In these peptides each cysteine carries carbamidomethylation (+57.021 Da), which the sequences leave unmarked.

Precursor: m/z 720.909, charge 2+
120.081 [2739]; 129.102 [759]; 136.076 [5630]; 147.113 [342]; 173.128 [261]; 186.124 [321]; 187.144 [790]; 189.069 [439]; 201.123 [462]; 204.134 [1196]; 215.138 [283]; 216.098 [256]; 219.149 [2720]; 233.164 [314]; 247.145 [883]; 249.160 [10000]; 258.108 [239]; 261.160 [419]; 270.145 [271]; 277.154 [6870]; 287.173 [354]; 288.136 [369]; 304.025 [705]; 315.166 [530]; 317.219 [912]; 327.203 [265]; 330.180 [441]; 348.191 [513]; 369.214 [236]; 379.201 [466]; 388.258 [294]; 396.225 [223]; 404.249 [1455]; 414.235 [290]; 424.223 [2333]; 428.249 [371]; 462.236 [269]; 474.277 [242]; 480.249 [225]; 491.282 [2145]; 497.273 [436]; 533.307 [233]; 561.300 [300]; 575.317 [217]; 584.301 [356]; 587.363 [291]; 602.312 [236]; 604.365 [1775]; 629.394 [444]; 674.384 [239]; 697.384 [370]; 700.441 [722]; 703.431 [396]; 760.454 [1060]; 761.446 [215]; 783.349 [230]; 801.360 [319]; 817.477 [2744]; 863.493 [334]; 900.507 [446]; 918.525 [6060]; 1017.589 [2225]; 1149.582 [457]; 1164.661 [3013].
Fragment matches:
ion	m/z
y1	147.113
y2	204.134
y3	317.219
y4	404.249
y5	491.282
y6	604.365
y7	703.431
y8	760.454
y9	817.477
y10	918.525
y11	1017.589
y12	1164.661
b2	277.154
b3	424.223
y1-H2O	129.102
y2-H2O	186.124
y10-H2O	900.507
a2	249.160
a3	396.225
internal-VT-CO	173.128
internal-VT	201.123
internal-TGG	216.098
internal-FV-CO	219.149
internal-IF-CO	233.164
internal-FV	247.145
internal-IF	261.160
internal-VTGG	315.166
internal-GGVL	327.203
internal-FVT-H2O	330.180
internal-FVT	348.191
immonium F	120.081
immonium Y	136.076
Putative IDs:
- YIFVTGGVLSSLGK (99%)
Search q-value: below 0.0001
Protein: CTP synthase (pyrG, A0AAI8MLV7)
Protein positions: 5-18
Species: Helicobacter cinaedi
Order not shown by the fragments: Y1-I2
Further peaks fit a co-eluting peptide: MGVLGQDQYAFEDLSLKDAVLLGNKR (4+, m/z 720.88): b2 189.069, b3 288.136, y4 474.277, y5 587.363, y6 700.441

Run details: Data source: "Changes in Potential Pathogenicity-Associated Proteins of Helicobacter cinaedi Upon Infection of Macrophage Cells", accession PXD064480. Origin (species): Helicobacter cinaedi CCUG 18818 = ATCC BAA-847. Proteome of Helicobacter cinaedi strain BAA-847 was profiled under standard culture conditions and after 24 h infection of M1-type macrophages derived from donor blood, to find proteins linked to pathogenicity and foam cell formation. Sample conditions: strain: ATCC BAA-847. The protease here was trypsin. Spectra were acquired on Q Exactive HF.